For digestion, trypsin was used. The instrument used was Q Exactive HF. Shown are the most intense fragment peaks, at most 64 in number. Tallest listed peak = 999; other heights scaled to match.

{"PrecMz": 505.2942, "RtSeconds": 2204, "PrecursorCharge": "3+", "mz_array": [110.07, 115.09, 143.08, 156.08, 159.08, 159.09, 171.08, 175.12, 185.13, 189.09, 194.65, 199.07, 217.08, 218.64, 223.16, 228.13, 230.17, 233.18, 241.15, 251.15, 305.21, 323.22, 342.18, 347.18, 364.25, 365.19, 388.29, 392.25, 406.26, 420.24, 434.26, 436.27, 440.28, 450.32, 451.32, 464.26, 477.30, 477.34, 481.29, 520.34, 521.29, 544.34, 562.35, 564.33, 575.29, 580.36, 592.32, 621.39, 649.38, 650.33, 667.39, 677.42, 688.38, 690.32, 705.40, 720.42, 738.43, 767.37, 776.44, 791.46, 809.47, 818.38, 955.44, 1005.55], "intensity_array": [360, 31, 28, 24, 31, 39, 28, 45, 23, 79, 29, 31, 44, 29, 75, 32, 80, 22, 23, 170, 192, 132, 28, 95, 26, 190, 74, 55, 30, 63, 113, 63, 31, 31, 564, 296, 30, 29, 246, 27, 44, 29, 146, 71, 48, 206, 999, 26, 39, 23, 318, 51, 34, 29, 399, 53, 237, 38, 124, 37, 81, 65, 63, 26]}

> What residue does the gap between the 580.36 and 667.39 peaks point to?
The spacing comes out at 87.03. That corresponds to serine (S), residue mass 87.03.

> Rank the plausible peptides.
1. HLNVQIAASEK(+304.21) (firm, 99%)

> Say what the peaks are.
ion	m/z
y1	451.32
y2	580.36
y3	667.39
y4	738.43
y5	809.47
b2	251.15
b3	365.19
b4	464.26
b5	592.32
b6	705.40
b7	776.44
y2-H2O	562.35
y3-H2O	649.38
y4-H2O	720.42
y5-H2O	791.46
b3-H2O	347.18
b5-NH3	575.29
b6-NH3	688.38
a2	223.16
a4	436.27
a5	564.33
int. AA-CO	115.09
int. AA	143.08
int. AS	159.08
int. IA	185.13
int. SE-CO	189.09
int. SE-H2O	199.07
int. SE	217.08
int. LN	228.13
int. NVQ	342.18
imm(H)	110.07
whole tag	305.21

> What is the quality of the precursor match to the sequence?
That is an error of +1.5 ppm, since the calculated m/z is 505.2934.

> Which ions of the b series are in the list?
b2, b3, b4, b5, b6 and b7.

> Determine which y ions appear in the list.
y1, y2, y3, y4 and y5.